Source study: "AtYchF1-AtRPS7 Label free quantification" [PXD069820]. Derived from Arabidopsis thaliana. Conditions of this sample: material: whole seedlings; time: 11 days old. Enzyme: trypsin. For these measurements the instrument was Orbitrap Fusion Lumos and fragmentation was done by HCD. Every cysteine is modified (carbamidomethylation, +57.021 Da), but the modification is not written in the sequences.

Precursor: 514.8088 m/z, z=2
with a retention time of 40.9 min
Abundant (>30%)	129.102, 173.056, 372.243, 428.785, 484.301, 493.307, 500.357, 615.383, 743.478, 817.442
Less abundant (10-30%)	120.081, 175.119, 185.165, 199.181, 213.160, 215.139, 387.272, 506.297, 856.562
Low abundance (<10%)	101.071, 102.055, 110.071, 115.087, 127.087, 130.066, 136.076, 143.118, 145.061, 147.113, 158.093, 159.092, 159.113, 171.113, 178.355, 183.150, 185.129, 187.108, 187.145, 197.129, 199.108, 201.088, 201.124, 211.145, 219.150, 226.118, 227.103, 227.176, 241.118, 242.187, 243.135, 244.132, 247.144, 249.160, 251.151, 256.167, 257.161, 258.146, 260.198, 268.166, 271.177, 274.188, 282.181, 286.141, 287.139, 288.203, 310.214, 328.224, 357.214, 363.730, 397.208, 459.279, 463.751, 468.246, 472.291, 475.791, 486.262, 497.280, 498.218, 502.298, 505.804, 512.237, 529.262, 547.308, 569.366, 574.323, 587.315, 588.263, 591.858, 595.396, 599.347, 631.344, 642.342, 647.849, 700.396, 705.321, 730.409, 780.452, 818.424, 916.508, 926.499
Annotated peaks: imm E (102.06), a1 (145.06), y1-NH3 (158.09), b1 (173.06), y1 (175.12), int LV-CO (185.17), int IL-CO (199.18), int LV (213.16), int IL (227.18), int IK (242.19), int KD (244.13), y2-NH3 (257.16), a2 (258.15), y2 (274.19), b2 (286.14), int IKD (357.21), y6-NH3²⁺ (363.73), y6²⁺ (372.24), y3 (387.27), b3-NH3 (397.21), y7²⁺ (428.79), y4 (500.36), precursor-H2O²⁺ (505.80), precursor-NH3²⁺ (506.30), b4-NH3 (512.24), b4 (529.26), y5 (615.38), b5 (642.34), y6 (743.48), y7 (856.56)
ID: (carb)-EIKDILVR (90%)
PTMs: carbamylation on the N-terminus; Precursor error: +0.4 ppm